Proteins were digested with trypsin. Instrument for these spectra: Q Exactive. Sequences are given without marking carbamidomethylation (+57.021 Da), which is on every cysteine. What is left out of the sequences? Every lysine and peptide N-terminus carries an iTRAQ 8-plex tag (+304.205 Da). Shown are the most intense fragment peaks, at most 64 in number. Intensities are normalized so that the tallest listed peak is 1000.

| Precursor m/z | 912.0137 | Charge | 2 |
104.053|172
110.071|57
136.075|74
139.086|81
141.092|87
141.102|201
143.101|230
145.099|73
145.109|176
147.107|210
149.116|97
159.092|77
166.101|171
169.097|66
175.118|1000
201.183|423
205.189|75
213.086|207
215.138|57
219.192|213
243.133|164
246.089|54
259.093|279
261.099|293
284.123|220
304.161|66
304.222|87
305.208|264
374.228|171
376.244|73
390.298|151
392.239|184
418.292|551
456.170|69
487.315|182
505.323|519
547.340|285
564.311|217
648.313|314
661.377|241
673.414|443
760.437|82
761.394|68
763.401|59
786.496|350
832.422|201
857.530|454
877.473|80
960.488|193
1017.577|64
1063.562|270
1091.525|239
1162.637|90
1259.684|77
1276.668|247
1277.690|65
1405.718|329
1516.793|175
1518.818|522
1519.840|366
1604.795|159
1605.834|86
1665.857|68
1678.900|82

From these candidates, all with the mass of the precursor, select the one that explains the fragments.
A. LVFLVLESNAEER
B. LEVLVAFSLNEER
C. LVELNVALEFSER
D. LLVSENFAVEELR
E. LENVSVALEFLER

Select E (LENVSVALEFLER). In terms of matched b and y ions, the counts are 5 for A, 7 for B, 5 for C, 3 for D and 14 for E.

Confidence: 99%
Interpreted peaks: 175.118 y1 | 304.161 y2 | 305.208 cleaved tag | 390.298 a1 | 418.292 b1 | 547.340 b2 | 564.311 y4 | 661.377 b3 | 760.437 b4 | 877.473 y7 | 1017.577 b7 | 1063.562 y9 | 1162.637 y10 | 1259.684 y11-NH3 | 1276.668 y11 | 1405.718 y12 | 1519.840 b11